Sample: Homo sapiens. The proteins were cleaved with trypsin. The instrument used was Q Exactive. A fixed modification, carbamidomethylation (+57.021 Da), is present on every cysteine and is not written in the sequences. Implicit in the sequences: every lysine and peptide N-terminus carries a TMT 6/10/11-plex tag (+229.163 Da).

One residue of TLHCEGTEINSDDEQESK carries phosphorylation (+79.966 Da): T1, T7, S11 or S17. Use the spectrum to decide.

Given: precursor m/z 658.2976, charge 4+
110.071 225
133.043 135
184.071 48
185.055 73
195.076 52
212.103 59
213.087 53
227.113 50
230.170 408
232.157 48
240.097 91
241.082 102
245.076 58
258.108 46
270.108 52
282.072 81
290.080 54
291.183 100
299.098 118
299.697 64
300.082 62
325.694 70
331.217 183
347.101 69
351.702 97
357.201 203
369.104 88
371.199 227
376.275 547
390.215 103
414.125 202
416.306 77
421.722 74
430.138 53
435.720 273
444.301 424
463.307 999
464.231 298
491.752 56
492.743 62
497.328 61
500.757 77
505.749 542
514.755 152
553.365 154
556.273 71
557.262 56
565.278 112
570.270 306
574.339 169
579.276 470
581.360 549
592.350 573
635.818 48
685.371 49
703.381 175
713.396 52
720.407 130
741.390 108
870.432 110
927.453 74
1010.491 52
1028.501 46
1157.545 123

S11 is the site: TLHCEGTEINS(ph)DDEQESK. S11, not T7, is consistent with b7++ at 514.755, b8++ at 579.276 and b8+ at 1157.545. Evidence: y2+ at 463.307, y3+ at 592.350 and y4+ at 720.407. Fits S11. Does not fit S17. What is seen for b2+ at 444.301, b8++ at 579.276 and b3+ at 581.360 fits S11 and does not fit T1.

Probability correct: 99%
Marked peaks: 463.307 -> y2+ | 592.350 -> y3+ | 581.360 -> b3+ | 376.275 -> y1+ | 505.749 -> b7-H2O++ | 579.276 -> b8++ | 444.301 -> b2+ | 230.170 -> intact tag | 570.270 -> b8-H2O++ | 464.231 -> b6++ | 435.720 -> b5++ | 371.199 -> b4++ | 110.071 -> imm. H | 331.217 -> b1+ | 703.381 -> y4-NH3+ | 574.339 -> y3-H2O+ | 553.365 -> a3+ | 514.755 -> b7++ | 133.043 -> imm. C(cam) | 720.407 -> y4+ | 1157.545 -> b8+ | 870.432 -> b5+ | 741.390 -> b4+ | 291.183 -> b3++ | 351.702 -> y4-H2O++ | 240.097 -> internal EQ-H2O | 416.306 -> a2+ | 927.453 -> b6+ | 347.101 -> internal CEG | 245.076 -> internal DE | 290.080 -> internal CE | 1010.491 -> b7-H2O+ | 713.396 -> a4+ | 232.157 -> y2++ | 635.818 -> b9++ | 1028.501 -> b7+ | 258.108 -> internal EQ